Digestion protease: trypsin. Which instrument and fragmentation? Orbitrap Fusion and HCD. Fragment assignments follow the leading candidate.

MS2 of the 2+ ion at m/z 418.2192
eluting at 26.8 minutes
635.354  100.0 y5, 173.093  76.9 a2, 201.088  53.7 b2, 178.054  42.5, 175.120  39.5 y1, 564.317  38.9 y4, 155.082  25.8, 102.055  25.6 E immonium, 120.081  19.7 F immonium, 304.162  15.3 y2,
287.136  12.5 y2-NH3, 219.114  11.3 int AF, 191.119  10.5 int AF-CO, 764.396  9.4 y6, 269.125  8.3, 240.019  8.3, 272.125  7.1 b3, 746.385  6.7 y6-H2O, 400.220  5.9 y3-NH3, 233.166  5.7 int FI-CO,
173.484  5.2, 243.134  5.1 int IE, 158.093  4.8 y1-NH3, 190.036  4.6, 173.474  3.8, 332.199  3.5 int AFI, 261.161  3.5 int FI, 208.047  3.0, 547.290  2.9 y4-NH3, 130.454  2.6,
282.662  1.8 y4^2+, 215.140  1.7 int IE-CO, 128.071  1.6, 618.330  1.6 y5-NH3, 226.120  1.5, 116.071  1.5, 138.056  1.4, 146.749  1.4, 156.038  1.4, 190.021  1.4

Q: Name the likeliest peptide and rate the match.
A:
1) AEAFIER, 0.99

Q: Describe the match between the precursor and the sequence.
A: Since the calculated m/z is 418.2191, the error works out to +0.3 ppm.

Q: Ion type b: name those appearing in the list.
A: b2 and b3.

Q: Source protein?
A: Pyruvate kinase (pyk, Q728T8), residues 429 to 435.

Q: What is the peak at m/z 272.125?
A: What appears at m/z 272.125 is b3, namely the first 3 residues (AEA), charge 1+.